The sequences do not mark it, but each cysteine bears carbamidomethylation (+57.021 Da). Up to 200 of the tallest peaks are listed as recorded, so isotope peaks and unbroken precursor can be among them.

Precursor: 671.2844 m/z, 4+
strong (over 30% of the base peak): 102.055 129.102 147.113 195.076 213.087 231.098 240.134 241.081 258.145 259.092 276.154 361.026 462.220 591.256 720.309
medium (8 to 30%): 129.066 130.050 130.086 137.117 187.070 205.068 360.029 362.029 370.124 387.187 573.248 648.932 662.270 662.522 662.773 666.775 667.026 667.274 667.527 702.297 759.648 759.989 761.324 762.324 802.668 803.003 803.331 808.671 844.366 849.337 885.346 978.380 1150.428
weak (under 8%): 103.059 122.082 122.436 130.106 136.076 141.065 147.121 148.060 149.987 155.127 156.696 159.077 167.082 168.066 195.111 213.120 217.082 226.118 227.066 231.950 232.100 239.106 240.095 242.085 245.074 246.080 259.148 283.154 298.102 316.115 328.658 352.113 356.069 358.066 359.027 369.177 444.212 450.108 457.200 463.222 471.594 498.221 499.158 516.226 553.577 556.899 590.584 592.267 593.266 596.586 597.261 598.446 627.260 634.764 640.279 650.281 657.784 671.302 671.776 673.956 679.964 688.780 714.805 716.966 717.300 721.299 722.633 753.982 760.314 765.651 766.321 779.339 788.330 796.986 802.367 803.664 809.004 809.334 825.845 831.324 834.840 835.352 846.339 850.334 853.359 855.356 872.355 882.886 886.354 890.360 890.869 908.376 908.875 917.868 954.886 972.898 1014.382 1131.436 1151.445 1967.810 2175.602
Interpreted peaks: 102.055 = a1 | 241.081 = b2-H2O | 129.102 = y1-H2O | 231.098 = a2 | 462.220 = y4 | 276.154 = y2 | 258.145 = y2-H2O | 259.092 = b2 | 591.256 = y5 | 147.113 = y1 | 720.309 = y6 | 667.026 = p-NH3(4+) | 370.124 = b3-H2O | 666.775 = p-H2O(4+) | 187.070 = internal-EG | 667.274 = p-NH3(4+) iso1 | 130.086 = y1-NH3 | 849.337 = y7 | 1150.428 = y10 | 885.346 = b7-H2O | 702.297 = y6-H2O | 667.527 = p-NH3(4+) iso2 | 573.248 = y5-H2O | 978.380 = y8 | 387.187 = y3-H2O | 808.671 = y20(3+) | 761.324 = y13(2+) | 242.085 = b2-H2O iso1 | 908.376 = b15-H2O(2+) | 1014.382 = b8-H2O | 886.354 = b7-H2O iso1 | 499.158 = b4-H2O | 809.004 = y20(3+) iso1 | 972.898 = b16-H2O(2+) | 809.334 = y20(3+) iso2 | 908.875 = b15-H2O(2+) iso1 | 954.886 = y16(2+) | 850.334 = y7 iso1 | 890.869 = y15(2+) iso1 | 831.324 = y7-H2O | 516.226 = internal-EEEK | 890.360 = y15(2+) | 130.106 = y1-H2O iso1 | 688.780 = y12-NH3(2+) | 825.845 = y14(2+) | 722.633 = y18(3+) | 463.222 = y4 iso1 | 103.059 = a1 iso1 | 765.651 = y19(3+) | 259.148 = y2-H2O iso1 | 232.100 = a2 iso1 | 444.212 = y4-H2O | 217.082 = internal-DE-CO | 245.074 = internal-DE | 227.066 = internal-DE-H2O
Match: EEEEEKEEEKDKGDEEEEGEEK, probability 0.99
Modified residues: none; Chemical formula: C106H164N26O55; Calculated mass: 2681.0835 Da; Error: +9.3 ppm; Explained intensity: 57%; Backbone bonds with an ion: 15 of 21; From protein: Calnexin (CANX, P27824); Species: Homo sapiens; Order taken from the database: E5-K6, K10-K12, G13-D14, G19-E20

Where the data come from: Species of origin: Homo sapiens. Proteins were digested with trypsin. Fragmentation by HCD.